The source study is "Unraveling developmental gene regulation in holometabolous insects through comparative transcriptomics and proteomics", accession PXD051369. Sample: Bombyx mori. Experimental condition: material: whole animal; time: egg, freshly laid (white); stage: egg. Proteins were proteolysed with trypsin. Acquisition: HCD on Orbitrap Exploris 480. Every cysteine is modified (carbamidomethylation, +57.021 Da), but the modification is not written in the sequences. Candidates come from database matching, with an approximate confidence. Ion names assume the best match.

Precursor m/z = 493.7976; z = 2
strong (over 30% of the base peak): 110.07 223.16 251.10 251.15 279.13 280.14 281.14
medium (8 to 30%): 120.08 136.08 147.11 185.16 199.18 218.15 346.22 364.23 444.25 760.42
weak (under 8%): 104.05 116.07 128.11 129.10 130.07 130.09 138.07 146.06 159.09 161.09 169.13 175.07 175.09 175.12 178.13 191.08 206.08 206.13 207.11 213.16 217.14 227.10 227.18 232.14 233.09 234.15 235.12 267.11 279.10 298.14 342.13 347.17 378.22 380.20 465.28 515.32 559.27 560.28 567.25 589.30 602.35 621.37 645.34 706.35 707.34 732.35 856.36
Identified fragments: 147.11 [y1 +K]; 234.15 [y2 +S]; 515.32 [y5 +PAL]; 602.35 [y6 +S]; 760.42 [y8 +SA]; 227.18 [b2 +LL]; 129.10 [y1-H2O]; 130.09 [y1-NH3]; 199.18 [a2]
Rank 1: LLSASPALSK
Match confidence: 90%
Also possible: nothing close
Matched intensity: 8%; Protein match: Importin subunit alpha (101747136, A0A8R1WMV6); Location: 324-333; Measured neutral mass: 985.581 Da; Residues whose order the peaks leave open: S3-A4, P6-L8